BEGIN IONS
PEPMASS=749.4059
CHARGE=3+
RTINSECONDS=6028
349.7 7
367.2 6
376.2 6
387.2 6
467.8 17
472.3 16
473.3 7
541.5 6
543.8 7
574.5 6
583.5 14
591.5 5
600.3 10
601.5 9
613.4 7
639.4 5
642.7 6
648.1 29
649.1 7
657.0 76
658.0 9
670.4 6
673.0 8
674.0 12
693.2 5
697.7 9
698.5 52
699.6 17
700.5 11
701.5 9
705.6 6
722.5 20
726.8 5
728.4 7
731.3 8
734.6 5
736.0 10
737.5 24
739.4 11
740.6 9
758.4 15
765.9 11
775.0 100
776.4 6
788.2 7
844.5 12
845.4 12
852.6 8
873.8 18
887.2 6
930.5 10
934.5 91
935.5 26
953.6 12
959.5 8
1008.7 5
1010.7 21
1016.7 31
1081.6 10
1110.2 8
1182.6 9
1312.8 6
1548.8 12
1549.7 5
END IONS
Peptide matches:
* LINK[TMT6plex]PGPDTFPDYGDVLR, probability 0.99
Precursor error: +0.6 ppm | Share of listed intensity explained: 62% | Backbone bonds with an ion: 11 of 17 | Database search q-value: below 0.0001 | From protein: Death domain-associated protein 6 (DAXX, Q9UER7) | Position in protein: 274-291 | Precursor neutral mass: 2245.196 Da | Stretches of unproven order: P5-G6, P7-D8, G14-D15, V16-R18
Explained peaks: 387.2 [y3]; 722.5 [y6]; 934.5 [y8]; 467.8 [y8(2+)]; 1081.6 [y9]; 1182.6 [y10]; 697.7 [y12(2+)]; 1548.8 [y14]; 775.0 [y14(2+)]; 953.6 [y15(2+)]; 1010.7 [y16(2+)]; 698.5 [b4]; 349.7 [b4(2+)]; 852.6 [b6]; 1312.8 [b10]; 657.0 [b10(2+)]; 705.6 [b11(2+)]; 844.5 [b13(2+)]; 930.5 [b15(2+)]; 765.9 [y14-H2O(2+)]; 574.5 [b9-H2O(2+)]; 648.1 [b10-H2O(2+)]; 670.4 [a4]; 699.6 [b4 13C]; 935.5 [y8 13C]; 1549.7 [y14 13C]

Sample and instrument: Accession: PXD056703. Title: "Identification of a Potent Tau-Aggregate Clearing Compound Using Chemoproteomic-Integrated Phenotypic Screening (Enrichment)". Taxon: Homo sapiens. Conditions of this sample: strain: SH-SY5Y; material: cell lysate; extract: streptavidin enrichment of probe-labelled proteins. The proteins underwent trypsin digestion. The measurements used Orbitrap Fusion Lumos as the mass spectrometer and CID for fragmentation. Fragments were measured at unit resolution, so match them within 0.5 m/z.